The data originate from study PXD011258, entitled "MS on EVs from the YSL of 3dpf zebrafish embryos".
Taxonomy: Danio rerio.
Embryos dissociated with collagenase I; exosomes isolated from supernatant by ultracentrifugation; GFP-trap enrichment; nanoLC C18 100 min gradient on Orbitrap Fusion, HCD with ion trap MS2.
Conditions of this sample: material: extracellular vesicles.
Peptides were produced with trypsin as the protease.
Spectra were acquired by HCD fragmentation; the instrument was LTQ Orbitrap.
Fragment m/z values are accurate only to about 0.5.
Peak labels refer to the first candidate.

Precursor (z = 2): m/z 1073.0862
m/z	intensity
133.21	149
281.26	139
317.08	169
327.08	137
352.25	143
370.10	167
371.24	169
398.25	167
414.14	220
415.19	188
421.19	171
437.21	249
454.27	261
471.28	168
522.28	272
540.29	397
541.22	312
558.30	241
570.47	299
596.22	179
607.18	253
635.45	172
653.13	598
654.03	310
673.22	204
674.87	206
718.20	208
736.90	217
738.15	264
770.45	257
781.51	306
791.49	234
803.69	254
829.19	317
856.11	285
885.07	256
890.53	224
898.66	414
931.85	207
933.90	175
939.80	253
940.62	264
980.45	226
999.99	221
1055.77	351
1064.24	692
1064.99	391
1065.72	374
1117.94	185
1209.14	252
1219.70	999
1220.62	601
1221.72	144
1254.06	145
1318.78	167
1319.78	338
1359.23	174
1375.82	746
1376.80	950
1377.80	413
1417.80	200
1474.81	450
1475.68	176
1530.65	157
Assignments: 317.08 y3+ +GIK; 414.14 y4+ +P; 570.47 y5+ +R; 898.66 y8+ +QSL; 1219.70 y11+ +GYT; 1318.78 y12+ +V; 1375.82 y13+ +G; 1474.81 y14+ +V; 738.15 y14++; 370.10 b3+ +(ac)-VNN; 471.28 b4+ +T; 558.30 b5+ +S; 352.25 b3-H2O+; 454.27 b4-NH3+; 540.29 b5-H2O+; 770.45 b7+ or y7+; 1064.24 prec-H2O++; 1220.62 y11+ 13C; 1475.68 y14+ 13C
Likeliest peptide: (ac)-VNNTSLVGVGYTQSLRPGIK [0.85]
Modified residues: acetylation on the N-terminus
Chemical formula: C94H157N27O30
Monoisotopic mass: 2144.1590 Da
Mass error: -0.5 ppm
Matched intensity: 37%
Bond coverage: 11 of 19
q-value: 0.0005
Protein match: Non-selective voltage-gated ion channel VDAC2 (vdac2, Q8AWD0)
Residues: 237-256
Residues the ladder does not order: V1-N3, G10-T12, Q13-L15, G18-K20